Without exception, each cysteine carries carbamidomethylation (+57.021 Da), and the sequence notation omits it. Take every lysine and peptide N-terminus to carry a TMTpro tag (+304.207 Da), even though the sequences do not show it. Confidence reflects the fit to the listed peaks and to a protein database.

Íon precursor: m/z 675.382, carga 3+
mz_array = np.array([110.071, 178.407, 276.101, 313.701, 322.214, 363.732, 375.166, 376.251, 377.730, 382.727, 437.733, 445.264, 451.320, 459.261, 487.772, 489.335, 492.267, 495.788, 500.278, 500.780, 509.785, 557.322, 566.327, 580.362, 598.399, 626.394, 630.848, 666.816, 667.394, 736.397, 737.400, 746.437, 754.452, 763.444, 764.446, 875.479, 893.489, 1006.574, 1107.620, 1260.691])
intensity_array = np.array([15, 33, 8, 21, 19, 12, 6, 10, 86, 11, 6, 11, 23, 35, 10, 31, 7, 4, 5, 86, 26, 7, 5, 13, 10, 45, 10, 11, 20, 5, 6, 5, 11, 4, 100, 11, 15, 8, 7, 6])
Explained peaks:
451.32: y1
580.36: y2
667.39: y3
764.45: y4
382.73: y4^2
893.49: y5
1006.57: y6
1107.62: y7
376.25: b1
489.34: b2
626.39: b3
313.70: b3^2
754.45: b4
377.73: b4^2
459.26: b5^2
509.79: b6^2
566.33: b7^2
1260.69: b8
630.85: b8^2
746.44: y4-18
875.48: y5-18
500.78: b6-18^2
557.32: b7-18^2
598.40: a3
110.07: imm. H
Putative peptide: ALHQYTLEPSEK
Confidence in the match: very high
Modifications: only the fixed ones | Chemical formula: C79[13C]14H148N18[15N]4O27 | Calculated mass: 2023.1235 Da | Bonds covered: 11 of 11 | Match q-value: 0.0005 | Source protein: Coatomer subunit gamma-2 (COPG2, Q9UBF2) | Position in protein: 561-572 | Observed mass: 2023.124 Da | Stretches of unproven order: none

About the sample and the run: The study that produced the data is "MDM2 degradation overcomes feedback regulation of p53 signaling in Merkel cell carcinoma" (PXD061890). Origin (species): Homo sapiens. The sample was digested using trypsin. Fragmentation: HCD; instrument: Orbitrap Fusion Lumos.